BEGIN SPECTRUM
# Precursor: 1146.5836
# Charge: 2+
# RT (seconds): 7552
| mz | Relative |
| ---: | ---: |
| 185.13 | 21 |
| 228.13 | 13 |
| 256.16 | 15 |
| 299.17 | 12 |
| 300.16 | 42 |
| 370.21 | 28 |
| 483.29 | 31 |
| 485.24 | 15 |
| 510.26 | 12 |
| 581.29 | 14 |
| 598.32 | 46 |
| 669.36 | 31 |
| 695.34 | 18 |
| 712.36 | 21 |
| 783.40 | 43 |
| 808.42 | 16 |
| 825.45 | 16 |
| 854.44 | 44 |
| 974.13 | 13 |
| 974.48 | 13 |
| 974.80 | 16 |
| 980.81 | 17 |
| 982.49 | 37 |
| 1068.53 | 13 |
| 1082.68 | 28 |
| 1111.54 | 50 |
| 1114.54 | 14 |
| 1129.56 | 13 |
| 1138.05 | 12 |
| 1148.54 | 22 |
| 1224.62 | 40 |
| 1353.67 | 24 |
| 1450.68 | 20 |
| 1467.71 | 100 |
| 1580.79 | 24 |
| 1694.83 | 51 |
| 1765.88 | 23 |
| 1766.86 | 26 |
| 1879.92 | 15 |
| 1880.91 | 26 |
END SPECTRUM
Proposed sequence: IDALNANINELEQANADLNAR[+10.0083]
Probability: 0.99
Other contenders: none in contention
Modifications: a heavy SILAC label on R21 | Mass error: +6.3 ppm | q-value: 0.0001 | Protein match: Lamin Dm0 (Lam, P08928) | Neutral mass: 2291.153 Da
Ion assignments: 185.13 (y1), 228.13 (LN internal), 256.16 (y2), 299.17 (ALN internal), 300.16 (b3), 370.21 (y3), 483.29 (y4), 510.26 (b5-NH3), 581.29 (b6-NH3), 598.32 (b6), 669.36 (y6), 695.34 (b7-NH3), 712.36 (b7), 783.40 (y7), 808.42 (b8-NH3), 825.45 (b8), 854.44 (y8), 982.49 (y9), 1068.53 (b10), 1111.54 (y10), 1224.62 (y11), 1353.67 (y12), 1450.68 (y13-NH3), 1467.71 (y13), 1580.79 (y14), 1694.83 (b16), 1765.88 (y16), 1879.92 (y17), 1880.91 (y17+i)

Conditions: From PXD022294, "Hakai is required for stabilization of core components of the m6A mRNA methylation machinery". The sample comes from Drosophila melanogaster. Conditions of this sample: strain: S2R+; material: cells; silac mix: Hakai knockdown (heavy) vs lacZ control knockdown (light), forward. Digestion: trypsin. Tandem mass spectra were obtained on Q Exactive Plus by means of HCD fragmentation.